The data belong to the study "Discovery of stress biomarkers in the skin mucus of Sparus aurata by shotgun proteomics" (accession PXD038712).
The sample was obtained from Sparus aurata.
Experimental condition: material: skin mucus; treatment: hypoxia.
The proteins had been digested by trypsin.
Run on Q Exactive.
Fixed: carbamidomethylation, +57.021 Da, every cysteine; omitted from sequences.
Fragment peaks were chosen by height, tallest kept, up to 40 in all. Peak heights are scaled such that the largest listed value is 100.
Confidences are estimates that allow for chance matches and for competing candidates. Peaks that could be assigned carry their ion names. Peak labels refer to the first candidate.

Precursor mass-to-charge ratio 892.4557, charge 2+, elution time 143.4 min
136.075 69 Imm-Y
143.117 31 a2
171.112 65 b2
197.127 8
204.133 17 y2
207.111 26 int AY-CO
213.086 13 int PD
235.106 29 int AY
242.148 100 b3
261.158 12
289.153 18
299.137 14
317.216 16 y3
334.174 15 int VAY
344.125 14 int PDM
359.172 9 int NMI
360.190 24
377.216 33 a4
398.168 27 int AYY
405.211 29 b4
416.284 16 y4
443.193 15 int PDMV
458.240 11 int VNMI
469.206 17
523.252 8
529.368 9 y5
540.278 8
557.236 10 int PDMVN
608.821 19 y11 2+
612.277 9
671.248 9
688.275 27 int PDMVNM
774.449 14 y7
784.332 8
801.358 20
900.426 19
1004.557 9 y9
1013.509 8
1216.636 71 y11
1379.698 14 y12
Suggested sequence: AVAYYPDMVNMIVLGK - firm, 99%
Modifications: none | Elemental formula: C82H130N18O22S2 | Bond coverage: 10 of 15 | From protein: protein-arginine deiminase (PADI1, A0A671YIK1) | Taxon: Sparus aurata | Neutral mass: 1782.897 Da